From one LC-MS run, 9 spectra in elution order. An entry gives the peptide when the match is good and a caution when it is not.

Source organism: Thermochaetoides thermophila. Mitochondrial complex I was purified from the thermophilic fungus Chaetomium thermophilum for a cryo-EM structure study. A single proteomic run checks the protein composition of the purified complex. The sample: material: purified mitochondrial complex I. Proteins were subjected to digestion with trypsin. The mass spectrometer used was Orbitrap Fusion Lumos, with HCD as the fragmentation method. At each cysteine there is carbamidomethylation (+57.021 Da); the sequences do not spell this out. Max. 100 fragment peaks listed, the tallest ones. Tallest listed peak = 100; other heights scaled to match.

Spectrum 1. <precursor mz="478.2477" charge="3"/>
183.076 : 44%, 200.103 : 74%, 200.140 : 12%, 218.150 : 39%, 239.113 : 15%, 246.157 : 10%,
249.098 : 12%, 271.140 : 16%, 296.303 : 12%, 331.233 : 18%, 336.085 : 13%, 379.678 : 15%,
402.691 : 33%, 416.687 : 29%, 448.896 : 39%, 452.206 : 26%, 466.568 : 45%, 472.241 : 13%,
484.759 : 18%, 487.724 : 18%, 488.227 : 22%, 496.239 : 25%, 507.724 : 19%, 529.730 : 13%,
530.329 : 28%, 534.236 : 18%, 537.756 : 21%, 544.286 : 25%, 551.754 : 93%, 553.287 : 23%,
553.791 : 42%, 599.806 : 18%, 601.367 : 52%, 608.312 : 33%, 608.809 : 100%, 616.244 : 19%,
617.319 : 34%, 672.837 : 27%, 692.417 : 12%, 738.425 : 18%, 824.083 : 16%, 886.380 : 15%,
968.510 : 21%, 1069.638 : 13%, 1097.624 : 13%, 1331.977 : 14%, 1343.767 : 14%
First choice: AQQHTEHAAQIAK, 99%
Share of listed intensity explained: 63%
Species: Chaetomium thermophilum
Explained peaks:
m/z 218.15: y2
m/z 331.23: y3
m/z 530.33: y5
m/z 601.37: y6
m/z 738.43: y7
m/z 968.51: y9
m/z 484.76: y9^2
m/z 553.29: y10^2
m/z 617.32: y11^2
m/z 200.10: b2
m/z 416.69: b7^2
m/z 452.21: b8^2
m/z 487.72: b9^2
m/z 551.75: b10^2
m/z 200.14: y2-H2O
m/z 544.29: y10-H2O^2
m/z 608.31: y11-H2O^2
m/z 608.81: y11-NH3^2
m/z 672.84: y12-NH3^2
m/z 183.08: b2-NH3
m/z 886.38: b8-NH3
m/z 472.24: parent-H2O^3
m/z 239.11: int(HT)
m/z 271.14: int(AAQ)

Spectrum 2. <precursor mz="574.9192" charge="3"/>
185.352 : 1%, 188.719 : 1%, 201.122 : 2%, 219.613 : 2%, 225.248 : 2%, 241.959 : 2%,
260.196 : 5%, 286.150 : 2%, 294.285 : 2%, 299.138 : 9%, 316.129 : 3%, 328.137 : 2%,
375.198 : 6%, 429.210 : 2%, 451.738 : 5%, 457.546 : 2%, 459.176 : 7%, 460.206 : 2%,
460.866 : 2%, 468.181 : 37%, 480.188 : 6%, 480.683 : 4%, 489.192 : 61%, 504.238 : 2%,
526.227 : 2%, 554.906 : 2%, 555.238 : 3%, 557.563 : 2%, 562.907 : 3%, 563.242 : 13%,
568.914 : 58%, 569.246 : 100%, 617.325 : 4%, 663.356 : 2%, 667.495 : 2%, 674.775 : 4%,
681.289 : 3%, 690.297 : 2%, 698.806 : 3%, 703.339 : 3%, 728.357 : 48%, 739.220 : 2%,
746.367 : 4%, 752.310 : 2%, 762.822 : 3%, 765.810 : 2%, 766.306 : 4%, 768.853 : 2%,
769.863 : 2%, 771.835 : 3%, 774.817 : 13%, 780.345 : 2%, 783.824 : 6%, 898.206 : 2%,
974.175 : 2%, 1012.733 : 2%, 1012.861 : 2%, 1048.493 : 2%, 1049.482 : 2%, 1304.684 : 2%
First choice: YYQQAERELEAER + a calcium ion in place of two protons (+37.947 Da) (site open), 90%
Species: Chaetomium thermophilum
Explained peaks:
m/z 375.20: y3
m/z 504.24: y4
m/z 617.33: y5
m/z 746.37: y6
m/z 451.74: y7^2
m/z 698.81: y11^2
m/z 780.35: y12^2
m/z 489.19: b7^2
m/z 674.78: b10^2
m/z 774.82: b12^2
m/z 286.15: y2-H2O
m/z 728.36: y6-H2O
m/z 526.23: y8-H2O^2
m/z 690.30: y11-NH3^2
m/z 480.19: b7-H2O^2
m/z 480.68: b7-NH3^2
m/z 765.81: b12-H2O^2
m/z 766.31: b12-NH3^2
m/z 299.14: a2
m/z 568.91: parent-H2O^3
m/z 569.25: parent-NH3^3

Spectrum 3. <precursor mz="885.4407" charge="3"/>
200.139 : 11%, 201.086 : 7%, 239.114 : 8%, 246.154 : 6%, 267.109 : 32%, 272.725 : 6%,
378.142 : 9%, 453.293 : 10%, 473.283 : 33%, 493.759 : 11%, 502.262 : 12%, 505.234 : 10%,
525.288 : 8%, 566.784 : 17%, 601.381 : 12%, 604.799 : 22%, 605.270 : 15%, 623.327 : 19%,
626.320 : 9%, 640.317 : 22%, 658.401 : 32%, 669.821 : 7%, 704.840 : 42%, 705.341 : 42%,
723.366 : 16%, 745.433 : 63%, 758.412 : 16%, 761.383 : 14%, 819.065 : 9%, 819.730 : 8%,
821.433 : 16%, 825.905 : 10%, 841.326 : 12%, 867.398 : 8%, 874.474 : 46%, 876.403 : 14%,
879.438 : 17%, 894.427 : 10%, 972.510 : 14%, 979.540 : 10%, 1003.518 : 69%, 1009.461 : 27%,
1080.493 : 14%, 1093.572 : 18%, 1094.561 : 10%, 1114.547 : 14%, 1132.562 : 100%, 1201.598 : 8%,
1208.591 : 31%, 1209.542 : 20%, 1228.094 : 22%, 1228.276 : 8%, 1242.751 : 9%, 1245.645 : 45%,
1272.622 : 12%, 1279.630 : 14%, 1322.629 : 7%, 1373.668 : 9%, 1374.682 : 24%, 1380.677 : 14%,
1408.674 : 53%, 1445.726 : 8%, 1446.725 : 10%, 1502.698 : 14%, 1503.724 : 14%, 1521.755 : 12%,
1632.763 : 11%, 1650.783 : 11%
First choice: AKPRPEGLEDDAEIEEESGKGQLR picked at isotope +1, 99%
Share of listed intensity explained: 66%
Species: Chaetomium thermophilum
Explained peaks:
m/z 473.28: y4
m/z 601.38: y5
m/z 658.40: y6
m/z 745.43: y7
m/z 874.47: y8
m/z 1003.52: y9
m/z 502.26: y9^2
m/z 1132.56: y10
m/z 566.78: y10^2
m/z 1245.65: y11
m/z 623.33: y11^2
m/z 1374.68: y12
m/z 1445.73: y13
m/z 723.37: y13^2
m/z 200.14: b2
m/z 453.29: b4
m/z 1093.57: b10
m/z 1208.59: b11
m/z 604.80: b11^2
m/z 1279.63: b12
m/z 640.32: b12^2
m/z 1408.67: b13
m/z 704.84: b13^2
m/z 1521.76: b14
m/z 761.38: b14^2
m/z 825.91: b15^2
m/z 1114.55: y10-H2O
m/z 1380.68: a13
m/z 879.44: parent-NH3^3
m/z 201.09: int(AE)
m/z 705.34: b13^2 M+1
m/z 1446.73: y13 M+1

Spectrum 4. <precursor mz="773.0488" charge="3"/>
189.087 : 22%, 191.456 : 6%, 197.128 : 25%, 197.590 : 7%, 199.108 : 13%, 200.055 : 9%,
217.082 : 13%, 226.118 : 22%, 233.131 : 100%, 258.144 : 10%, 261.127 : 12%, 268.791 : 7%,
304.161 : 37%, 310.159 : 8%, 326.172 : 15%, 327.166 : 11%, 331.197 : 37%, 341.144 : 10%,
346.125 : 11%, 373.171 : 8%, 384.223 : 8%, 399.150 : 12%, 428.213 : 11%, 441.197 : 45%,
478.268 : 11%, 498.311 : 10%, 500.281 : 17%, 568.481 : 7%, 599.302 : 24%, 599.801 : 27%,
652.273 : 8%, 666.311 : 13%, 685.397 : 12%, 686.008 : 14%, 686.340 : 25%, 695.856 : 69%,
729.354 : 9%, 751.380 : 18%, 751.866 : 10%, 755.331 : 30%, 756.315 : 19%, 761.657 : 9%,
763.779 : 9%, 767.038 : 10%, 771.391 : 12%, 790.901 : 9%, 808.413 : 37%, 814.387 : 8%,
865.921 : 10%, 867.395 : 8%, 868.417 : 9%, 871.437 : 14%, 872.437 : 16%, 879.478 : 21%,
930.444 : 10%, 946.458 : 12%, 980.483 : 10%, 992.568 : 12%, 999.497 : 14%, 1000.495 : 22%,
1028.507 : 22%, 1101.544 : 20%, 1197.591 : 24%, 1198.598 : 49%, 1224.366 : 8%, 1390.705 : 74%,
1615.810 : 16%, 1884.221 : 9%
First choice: M(ox)LPVEDPQPGEDLGHSGGPLVR picked at isotope +1, 90%
Share of listed intensity explained: 46%
Species: Chaetomium thermophilum
Explained peaks:
m/z 685.40: y7
m/z 879.48: y9
m/z 992.57: y10
m/z 1390.71: y14
m/z 695.86: y14^2
m/z 1615.81: y16
m/z 808.41: y16^2
m/z 865.92: y17^2
m/z 930.44: y18^2
m/z 1028.51: y20^2
m/z 686.01: y20^3
m/z 261.13: b2
m/z 197.13: b2-CH4SO
m/z 233.13: a2
m/z 751.38: parent-CH4SO^3
m/z 767.04: parent-NH3^3
m/z 326.17: int(PVE)
m/z 341.14: int(DPQ)
m/z 399.15: int(PGED)
m/z 441.20: int(PVED)
m/z 666.31: int(PVEDPQ)
m/z 686.34: y20^3 M+1

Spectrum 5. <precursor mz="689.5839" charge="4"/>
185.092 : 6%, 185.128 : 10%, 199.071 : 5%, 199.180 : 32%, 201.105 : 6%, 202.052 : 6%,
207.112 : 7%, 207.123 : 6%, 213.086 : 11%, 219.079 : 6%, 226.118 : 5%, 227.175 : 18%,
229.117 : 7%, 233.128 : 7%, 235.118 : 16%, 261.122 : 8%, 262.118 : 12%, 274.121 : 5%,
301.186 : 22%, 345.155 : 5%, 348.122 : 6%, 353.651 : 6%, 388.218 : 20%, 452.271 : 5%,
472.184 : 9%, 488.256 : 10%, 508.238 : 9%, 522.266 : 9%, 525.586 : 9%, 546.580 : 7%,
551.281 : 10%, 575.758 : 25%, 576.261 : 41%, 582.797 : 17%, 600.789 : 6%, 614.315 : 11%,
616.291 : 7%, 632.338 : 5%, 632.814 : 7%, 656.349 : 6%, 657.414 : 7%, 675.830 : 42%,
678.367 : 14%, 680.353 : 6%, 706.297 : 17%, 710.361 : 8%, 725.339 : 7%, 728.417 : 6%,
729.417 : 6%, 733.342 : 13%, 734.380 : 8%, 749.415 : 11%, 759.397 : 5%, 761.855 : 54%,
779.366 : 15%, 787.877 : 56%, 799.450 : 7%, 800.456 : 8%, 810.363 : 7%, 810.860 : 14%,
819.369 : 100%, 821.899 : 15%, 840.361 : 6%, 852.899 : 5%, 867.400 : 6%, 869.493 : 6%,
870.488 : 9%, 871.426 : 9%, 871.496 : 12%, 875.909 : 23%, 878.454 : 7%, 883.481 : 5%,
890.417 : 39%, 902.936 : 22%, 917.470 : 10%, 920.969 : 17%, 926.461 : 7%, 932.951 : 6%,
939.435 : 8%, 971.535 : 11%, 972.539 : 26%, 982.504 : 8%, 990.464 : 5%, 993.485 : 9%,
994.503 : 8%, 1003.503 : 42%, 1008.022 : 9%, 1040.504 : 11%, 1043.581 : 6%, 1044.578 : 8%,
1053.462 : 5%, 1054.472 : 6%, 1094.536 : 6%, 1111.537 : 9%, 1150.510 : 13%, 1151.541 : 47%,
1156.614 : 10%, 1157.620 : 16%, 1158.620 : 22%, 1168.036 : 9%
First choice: LAPHPMQDLIDGDGEGKWDRPYSR picked at isotope +2, 90%
Share of listed intensity explained: 33%
Species: Chaetomium thermophilum
Explained peaks:
m/z 522.27: y4
m/z 678.37: y5
m/z 582.80: y9^2
m/z 675.83: y11^2
m/z 733.34: y12^2
m/z 761.86: y13^2
m/z 508.24: y13^3
m/z 819.37: y14^2
m/z 546.58: y14^3
m/z 875.91: y15^2
m/z 1168.04: y20^2
m/z 185.13: b2
m/z 890.42: b8
m/z 1003.50: b9
m/z 810.36: y14-H2O^2
m/z 810.86: y14-NH3^2
m/z 867.40: y15-NH3^2
m/z 472.18: int(PMQD)
m/z 706.30: int(PHPMQD)

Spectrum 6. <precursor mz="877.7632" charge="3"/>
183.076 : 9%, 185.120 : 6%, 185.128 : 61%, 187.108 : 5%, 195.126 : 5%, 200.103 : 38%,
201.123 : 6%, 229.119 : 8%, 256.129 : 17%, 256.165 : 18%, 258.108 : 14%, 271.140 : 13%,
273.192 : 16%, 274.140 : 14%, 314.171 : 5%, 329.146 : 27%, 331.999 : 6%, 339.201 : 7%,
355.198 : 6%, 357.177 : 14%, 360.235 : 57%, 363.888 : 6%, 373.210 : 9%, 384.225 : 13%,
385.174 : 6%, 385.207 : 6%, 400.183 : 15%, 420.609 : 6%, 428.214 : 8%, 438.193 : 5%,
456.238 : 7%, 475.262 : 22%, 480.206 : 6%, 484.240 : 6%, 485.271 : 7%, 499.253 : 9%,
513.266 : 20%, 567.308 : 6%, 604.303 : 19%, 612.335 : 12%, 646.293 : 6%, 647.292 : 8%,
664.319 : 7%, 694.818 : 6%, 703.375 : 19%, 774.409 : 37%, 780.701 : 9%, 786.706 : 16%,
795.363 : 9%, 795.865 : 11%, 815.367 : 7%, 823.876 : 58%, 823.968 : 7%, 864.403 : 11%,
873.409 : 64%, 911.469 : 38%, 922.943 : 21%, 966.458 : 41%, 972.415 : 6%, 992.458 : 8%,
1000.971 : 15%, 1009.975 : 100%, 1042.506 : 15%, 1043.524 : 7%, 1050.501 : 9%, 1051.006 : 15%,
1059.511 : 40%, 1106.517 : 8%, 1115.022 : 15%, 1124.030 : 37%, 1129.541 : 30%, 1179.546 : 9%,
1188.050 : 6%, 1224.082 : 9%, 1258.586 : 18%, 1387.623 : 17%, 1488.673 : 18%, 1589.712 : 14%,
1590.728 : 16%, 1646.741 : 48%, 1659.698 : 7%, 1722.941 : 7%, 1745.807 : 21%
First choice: LAAQEVSSVVGTTEESMHAVEDGKR picked at isotope +1, 99%
Share of listed intensity explained: 84%
Species: Chaetomium thermophilum
Explained peaks:
m/z 360.24: y3
m/z 475.26: y4
m/z 604.30: y5
m/z 703.38: y6
m/z 774.41: y7
m/z 911.47: y8
m/z 456.24: y8^2
m/z 1042.51: y9
m/z 1129.54: y10
m/z 1258.59: y11
m/z 1387.62: y12
m/z 1488.67: y13
m/z 1589.71: y14
m/z 795.36: y14^2
m/z 1646.74: y15
m/z 823.88: y15^2
m/z 1745.81: y16
m/z 873.41: y16^2
m/z 922.94: y17^2
m/z 966.46: y18^2
m/z 1009.98: y19^2
m/z 1059.51: y20^2
m/z 1124.03: y21^2
m/z 1188.05: y22^2
m/z 185.13: b2
m/z 256.17: b3
m/z 384.23: b4
m/z 513.27: b5
m/z 612.34: b6
m/z 815.37: y15-NH3^2
m/z 864.40: y16-H2O^2
m/z 1000.97: y19-H2O^2
m/z 1050.50: y20-H2O^2
m/z 1115.02: y21-H2O^2
m/z 1179.55: y22-NH3^2
m/z 485.27: a5
m/z 187.11: int(VS)
m/z 200.10: int(AQ)
m/z 201.12: int(EV-CO)
m/z 229.12: int(EV)
m/z 256.13: int(VSS-H2O)
m/z 258.11: int(QE)
m/z 271.14: int(AAQ)
m/z 274.14: int(VSS)
m/z 329.15: int(AQE)
m/z 357.18: int(QEV)
m/z 373.21: int(VSSV)
m/z 400.18: int(AAQE)
m/z 428.21: int(AQEV)
m/z 795.87: y14^2 M+1
m/z 1051.01: y20-H2O^2 M+1
m/z 1590.73: y14 M+1

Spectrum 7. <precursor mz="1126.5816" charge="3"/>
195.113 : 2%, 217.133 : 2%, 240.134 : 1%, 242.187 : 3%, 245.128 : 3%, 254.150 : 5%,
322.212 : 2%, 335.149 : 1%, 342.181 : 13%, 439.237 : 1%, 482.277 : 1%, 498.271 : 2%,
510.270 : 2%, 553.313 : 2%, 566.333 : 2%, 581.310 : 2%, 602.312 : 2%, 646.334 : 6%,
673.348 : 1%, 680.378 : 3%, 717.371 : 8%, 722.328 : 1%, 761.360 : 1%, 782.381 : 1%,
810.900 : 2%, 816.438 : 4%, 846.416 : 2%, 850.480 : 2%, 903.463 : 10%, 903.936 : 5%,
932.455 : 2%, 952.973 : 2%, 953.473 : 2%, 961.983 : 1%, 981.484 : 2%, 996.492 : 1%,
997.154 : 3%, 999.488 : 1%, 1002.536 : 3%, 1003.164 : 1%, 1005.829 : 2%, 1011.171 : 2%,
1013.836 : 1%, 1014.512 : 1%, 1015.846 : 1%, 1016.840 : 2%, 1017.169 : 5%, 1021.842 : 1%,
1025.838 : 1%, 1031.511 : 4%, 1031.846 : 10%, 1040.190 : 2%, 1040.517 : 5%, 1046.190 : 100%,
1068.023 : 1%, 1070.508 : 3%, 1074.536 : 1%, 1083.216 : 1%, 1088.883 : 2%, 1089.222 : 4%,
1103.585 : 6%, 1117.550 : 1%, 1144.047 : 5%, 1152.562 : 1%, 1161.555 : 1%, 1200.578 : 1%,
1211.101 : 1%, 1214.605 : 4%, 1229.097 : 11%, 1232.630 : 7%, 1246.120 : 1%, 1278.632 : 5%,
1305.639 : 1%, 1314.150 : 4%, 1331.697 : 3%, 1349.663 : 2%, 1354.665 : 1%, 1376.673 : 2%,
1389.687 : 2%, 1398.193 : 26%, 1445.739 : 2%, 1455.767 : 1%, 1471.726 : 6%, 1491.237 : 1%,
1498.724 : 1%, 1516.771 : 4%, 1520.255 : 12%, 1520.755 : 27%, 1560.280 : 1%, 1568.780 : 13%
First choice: no confident match

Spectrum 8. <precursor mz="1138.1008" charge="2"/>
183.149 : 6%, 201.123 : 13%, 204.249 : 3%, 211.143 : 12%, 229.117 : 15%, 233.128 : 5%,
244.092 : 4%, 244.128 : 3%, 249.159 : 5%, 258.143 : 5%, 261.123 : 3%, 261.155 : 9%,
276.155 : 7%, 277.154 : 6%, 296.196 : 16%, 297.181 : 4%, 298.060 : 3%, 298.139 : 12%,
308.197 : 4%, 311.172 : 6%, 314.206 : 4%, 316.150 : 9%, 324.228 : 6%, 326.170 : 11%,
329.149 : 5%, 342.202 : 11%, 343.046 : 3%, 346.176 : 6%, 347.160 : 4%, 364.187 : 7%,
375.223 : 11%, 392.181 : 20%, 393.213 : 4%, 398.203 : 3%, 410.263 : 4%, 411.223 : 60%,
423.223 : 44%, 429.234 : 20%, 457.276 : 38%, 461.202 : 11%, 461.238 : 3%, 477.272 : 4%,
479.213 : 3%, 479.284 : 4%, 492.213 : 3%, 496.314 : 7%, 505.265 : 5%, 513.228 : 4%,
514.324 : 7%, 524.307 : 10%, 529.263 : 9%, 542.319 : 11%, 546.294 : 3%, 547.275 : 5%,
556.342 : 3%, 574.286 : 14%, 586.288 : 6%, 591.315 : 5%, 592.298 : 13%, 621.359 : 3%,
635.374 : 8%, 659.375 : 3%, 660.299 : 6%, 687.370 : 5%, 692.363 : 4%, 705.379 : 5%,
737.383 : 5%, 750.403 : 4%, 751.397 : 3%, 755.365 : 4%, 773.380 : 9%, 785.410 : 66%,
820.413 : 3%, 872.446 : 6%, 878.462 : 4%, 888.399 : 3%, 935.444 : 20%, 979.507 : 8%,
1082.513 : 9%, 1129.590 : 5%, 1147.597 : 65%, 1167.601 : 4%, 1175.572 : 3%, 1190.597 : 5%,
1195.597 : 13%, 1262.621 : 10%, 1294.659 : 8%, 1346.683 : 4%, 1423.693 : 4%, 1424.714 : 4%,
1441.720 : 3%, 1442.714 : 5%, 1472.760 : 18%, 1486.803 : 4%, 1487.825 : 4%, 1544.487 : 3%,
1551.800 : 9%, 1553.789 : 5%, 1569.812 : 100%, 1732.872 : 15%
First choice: LDLSIYPPLDPATQDFIVEK picked at isotope +1, 99%
Share of listed intensity explained: 65%
Species: Chaetomium thermophilum
Explained peaks:
m/z 276.16: y2
m/z 375.22: y3
m/z 635.37: y5
m/z 750.40: y6
m/z 878.46: y7
m/z 979.51: y8
m/z 1147.60: y10
m/z 1262.62: y11
m/z 1472.76: y13
m/z 1569.81: y14
m/z 785.41: y14^2
m/z 1732.87: y15
m/z 229.12: b2
m/z 342.20: b3
m/z 429.23: b4
m/z 542.32: b5
m/z 705.38: b6
m/z 258.14: y2-H2O
m/z 1129.59: y10-H2O
m/z 1551.80: y14-H2O
m/z 411.22: b4-H2O
m/z 524.31: b5-H2O
m/z 687.37: b6-H2O
m/z 201.12: a2
m/z 314.21: a3
m/z 514.32: a5
m/z 183.15: int(PL-CO)
m/z 211.14: int(PL)
m/z 233.13: int(YP-CO)
m/z 244.09: int(QD)
m/z 249.16: int(IY-CO)
m/z 261.12: int(YP)
m/z 277.15: int(IY)
m/z 298.14: int(DLS-H2O)
m/z 308.20: int(PPL)
m/z 316.15: int(DLS)
m/z 326.17: int(PLD)
m/z 346.18: int(SIY-H2O)
m/z 364.19: int(SIY)
m/z 398.20: int(PATQ)
m/z 423.22: int(PPLD)
m/z 461.24: int(SIYP)
m/z 477.27: int(LSIY)
m/z 513.23: int(PATQD)
m/z 591.32: int(PPLDPA)
m/z 660.30: int(PATQDF)

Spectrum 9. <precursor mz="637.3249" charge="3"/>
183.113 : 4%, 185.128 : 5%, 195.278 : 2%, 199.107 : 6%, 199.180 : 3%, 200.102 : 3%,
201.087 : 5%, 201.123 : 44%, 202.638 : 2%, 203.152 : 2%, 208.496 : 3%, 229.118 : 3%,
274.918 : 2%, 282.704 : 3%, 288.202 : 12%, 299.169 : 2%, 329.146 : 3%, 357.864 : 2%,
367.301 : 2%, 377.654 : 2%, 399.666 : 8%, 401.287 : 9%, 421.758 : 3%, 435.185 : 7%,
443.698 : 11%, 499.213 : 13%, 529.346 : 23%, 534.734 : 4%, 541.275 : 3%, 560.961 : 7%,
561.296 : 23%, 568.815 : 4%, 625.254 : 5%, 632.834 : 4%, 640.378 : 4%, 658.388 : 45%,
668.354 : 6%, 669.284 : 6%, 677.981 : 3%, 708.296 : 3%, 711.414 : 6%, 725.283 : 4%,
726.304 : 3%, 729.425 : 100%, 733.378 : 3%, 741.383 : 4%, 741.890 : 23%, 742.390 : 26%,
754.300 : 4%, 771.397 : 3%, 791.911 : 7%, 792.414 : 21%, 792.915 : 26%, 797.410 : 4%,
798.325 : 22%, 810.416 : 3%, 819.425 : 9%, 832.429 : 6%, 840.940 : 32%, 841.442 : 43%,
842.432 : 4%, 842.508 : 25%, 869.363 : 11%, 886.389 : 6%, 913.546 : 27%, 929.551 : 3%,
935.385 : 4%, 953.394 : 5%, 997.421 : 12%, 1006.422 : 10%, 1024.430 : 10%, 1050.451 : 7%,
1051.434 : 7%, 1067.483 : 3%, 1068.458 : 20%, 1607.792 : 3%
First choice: DLPTFAEAQAIAEQIIR, carrying an aluminium ion in place of three protons (+23.958 Da) at an undetermined site, 90%
Species: Chaetomium thermophilum
Explained peaks:
m/z 288.20: y2
m/z 401.29: y3
m/z 529.35: y4
m/z 658.39: y5
m/z 729.43: y6
m/z 842.51: y7
m/z 421.76: y7^2
m/z 913.55: y8
m/z 229.12: b2
m/z 798.33: b7
m/z 869.36: b8
m/z 997.42: b9
m/z 1068.46: b10
m/z 640.38: y5-H2O
m/z 711.41: y6-H2O
m/z 733.38: y13-H2O^2
m/z 832.43: y15-H2O^2
m/z 1050.45: b10-H2O
m/z 1051.43: b10-NH3
m/z 201.12: a2
m/z 185.13: int(AI)
m/z 199.11: int(PT)
m/z 200.10: int(AQ)
m/z 201.09: int(AE)
m/z 329.15: int(AEQ)